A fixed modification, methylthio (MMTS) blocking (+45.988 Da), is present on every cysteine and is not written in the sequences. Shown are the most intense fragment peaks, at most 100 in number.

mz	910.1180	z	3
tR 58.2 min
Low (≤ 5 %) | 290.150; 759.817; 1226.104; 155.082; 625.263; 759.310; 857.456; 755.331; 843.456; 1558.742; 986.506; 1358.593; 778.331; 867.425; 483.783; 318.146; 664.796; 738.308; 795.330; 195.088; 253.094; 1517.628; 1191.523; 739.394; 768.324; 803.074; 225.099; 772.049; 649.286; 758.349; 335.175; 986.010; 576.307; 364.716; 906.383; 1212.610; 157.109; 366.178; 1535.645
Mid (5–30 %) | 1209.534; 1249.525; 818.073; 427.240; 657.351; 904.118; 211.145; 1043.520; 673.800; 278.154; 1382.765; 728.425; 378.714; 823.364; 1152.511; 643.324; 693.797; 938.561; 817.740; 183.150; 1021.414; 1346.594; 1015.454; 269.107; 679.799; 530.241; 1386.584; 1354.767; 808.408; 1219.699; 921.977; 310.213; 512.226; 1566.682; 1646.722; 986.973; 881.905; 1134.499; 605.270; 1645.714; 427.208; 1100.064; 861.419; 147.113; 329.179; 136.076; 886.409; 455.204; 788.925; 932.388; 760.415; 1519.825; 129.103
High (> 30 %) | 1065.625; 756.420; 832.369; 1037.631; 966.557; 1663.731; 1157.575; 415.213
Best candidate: RIMGAAGVPLVPGYHGHEQDIDHMK
Probability: 99%
Other possibilities: none in contention
PTMs: none
Mass error: -1.9 ppm
Cleavages seen: 18 of 24
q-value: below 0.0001
Order not shown by the fragments: R1-G7
Marked peaks: 147.113 [y1], 278.154 [y2], 415.213 [y3], 530.241 [y4], 643.324 [y5], 758.349 [y6], 886.409 [y7], 1015.454 [y8], 1152.511 [y9], 1209.534 [y10], 605.270 [y10^2], 1346.594 [y11], 673.800 [y11^2], 755.331 [y12^2], 1566.682 [y13], 1663.731 [y14], 832.369 [y14^2], 881.905 [y15^2], 986.973 [y17^2], 657.351 [b7], 329.179 [b7^2], 756.420 [b8], 378.714 [b8^2], 427.240 [b9^2], 966.557 [b10], 483.783 [b10^2], 1065.625 [b11], 1219.699 [b13], 1382.765 [b14], 1519.825 [b15], 760.415 [b15^2], 788.925 [b16^2], 857.456 [b17^2], 921.977 [b18^2], 986.010 [b19^2], 1043.520 [b20^2], 1100.064 [b21^2], 1157.575 [b22^2], 1226.104 [b23^2], 129.103 [y1-H2O], 512.226 [y4-H2O], 1134.499 [y9-H2O], 1191.523 [y10-H2O], 664.796 [y11-H2O^2], 1645.714 [y14-H2O], 823.364 [y14-H2O^2], 739.394 [b8-NH3], 728.425 [a8], 938.561 [a10], 1037.631 [a11], 1354.767 [a14], 904.118 [p-H2O^3], 155.082 [internal-PG], 183.150 [internal-PL-CO], 195.088 [internal-HG], 211.145 [internal-PL], 225.099 [internal-DH-CO], 253.094 [internal-DH], 269.107 [internal-HM], 310.213 [internal-VPL], 318.146 [internal-PGY], 366.178 [internal-IDH], 455.204 [internal-PGYH], 649.286 [internal-PGYHGH], 136.076 [immonium Y], 986.506 [b19^2 M+1], 1646.722 [y14-H2O M+1]

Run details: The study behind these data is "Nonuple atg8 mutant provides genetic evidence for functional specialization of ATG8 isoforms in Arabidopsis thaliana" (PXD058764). Sample source (organism): Arabidopsis thaliana. Seedlings in ½ MS or nitrogen-free ½ MS overnight, 50 µM biotin 1 h; streptavidin pull-down, on-bead trypsin digestion; nanoLC C18 120 min gradient, Orbitrap Exploris 480 DDA with FAIMS (CV −45/−60/−75 V). The sample: strain: Col-0; material: seedlings, 7-day-old; extract: streptavidin pull-down of biotinylated proteins, on-bead trypsin digest. The peptides result from digestion with trypsin. Instrument = Orbitrap Exploris 480; fragmentation = HCD.